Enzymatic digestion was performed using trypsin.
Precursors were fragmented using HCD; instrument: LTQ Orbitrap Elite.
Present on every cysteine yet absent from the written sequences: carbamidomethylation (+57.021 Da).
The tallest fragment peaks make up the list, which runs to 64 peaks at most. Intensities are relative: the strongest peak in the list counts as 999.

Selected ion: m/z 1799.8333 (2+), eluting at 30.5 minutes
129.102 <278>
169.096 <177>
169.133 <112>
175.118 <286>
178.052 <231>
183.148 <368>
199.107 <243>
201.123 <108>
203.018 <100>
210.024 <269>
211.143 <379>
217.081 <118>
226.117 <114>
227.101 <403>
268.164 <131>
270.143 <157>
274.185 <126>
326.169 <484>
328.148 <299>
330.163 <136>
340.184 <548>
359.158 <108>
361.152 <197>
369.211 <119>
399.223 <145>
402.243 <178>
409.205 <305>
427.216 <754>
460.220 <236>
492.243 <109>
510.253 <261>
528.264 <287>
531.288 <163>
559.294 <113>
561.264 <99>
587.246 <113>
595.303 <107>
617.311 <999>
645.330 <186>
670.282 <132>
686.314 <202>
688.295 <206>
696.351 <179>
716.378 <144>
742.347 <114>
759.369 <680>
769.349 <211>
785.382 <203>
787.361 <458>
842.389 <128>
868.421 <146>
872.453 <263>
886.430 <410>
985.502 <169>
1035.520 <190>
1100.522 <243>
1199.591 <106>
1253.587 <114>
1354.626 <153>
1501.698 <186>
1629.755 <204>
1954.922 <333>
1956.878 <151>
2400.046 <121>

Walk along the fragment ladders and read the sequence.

Since the precursor at m/z 1799.8333 has charge 2+, its neutral mass is 3597.652 Da.

Here is the y series, read from the C-terminus and starting from water plus a proton (19.018):
y1 175.118: +156.100 = R
y2 274.185: +99.067 = V
y3 402.243: +128.058 = Q
y4 531.288: +129.045 = E
y5 645.330: +114.042 = N
y6 759.369: +114.039 = N
y7 872.453: +113.084 = L/I
y8 1035.520: +163.067 = Y
y(n) 1253.587: +218.067 = a gap that may be A + M(+15.99), or M + S (this step gives no order)
y(n) 1354.626: +101.039 = T
y(n) 1501.698: +147.072 = F
y(n) 1629.755: +128.057 = Q
y(n) 1954.922: +325.167 = residues not identified by this step
Last y ion to whole peptide (MH+): 1643.74 = residues not identified by this step

b series, reading in from the N-terminus, initial value a proton (1.007):
b2 199.107: +198.100 = a gap that may be P + T (this step gives no order)
b3 328.148: +129.041 = E
b4 427.216: +99.068 = V
b5 528.264: +101.048 = T
b6 688.295: +160.031 = C(+57.02)
b7 787.361: +99.066 = V
b8 886.430: +99.069 = V
b9 985.502: +99.072 = V
b10 1100.522: +115.020 = D
b11 1199.591: +99.069 = V

The complement of y 1954.922 lies 445.15 from b 1199.591: residues not identified by this step

Sequence with mass gaps: [gap 198.100]EVTCVVVDV[gap 445.15][gap 325.167]QFT[gap 218.067]YLNNEQVR. Any L could be I.

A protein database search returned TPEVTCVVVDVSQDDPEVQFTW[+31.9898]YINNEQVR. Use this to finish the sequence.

Gap 198.100 -> TP (198.100)
Gap 445.15 -> SQDD (445.144)
Gap 325.167 -> PEV (325.164)
Gap 218.067 -> W[+31.9898] (218.069)
Whole peptide: calculated 3597.657 Da, measured 3597.652.

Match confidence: probable
Fragment annotation:
y1 175.12
b2 199.11
int. VT 201.12
int. PE 227.10
y2 274.19
int. PEV 326.17
b3 328.15
int. EVT 330.16
int. VTC 361.15
a4 399.22
y3 402.24
b4-H2O 409.21
b4 427.22
int. VTCV 460.22
b5-H2O 510.25
b5 528.26
y4 531.29
int. PEVTC 587.25
y5 645.33
b6-H2O 670.28
int. PEVTCV 686.31
b6 688.30
y6-NH3 742.35
y6 759.37
b7-H2O 769.35
b7 787.36
b8-H2O 868.42
y7 872.45
b8 886.43
b9 985.50
y8 1035.52
b10 1100.52
b11 1199.59
y9 1253.59
y10 1354.63
y11 1501.70
y12 1629.76
y15 1954.92
y19 2400.05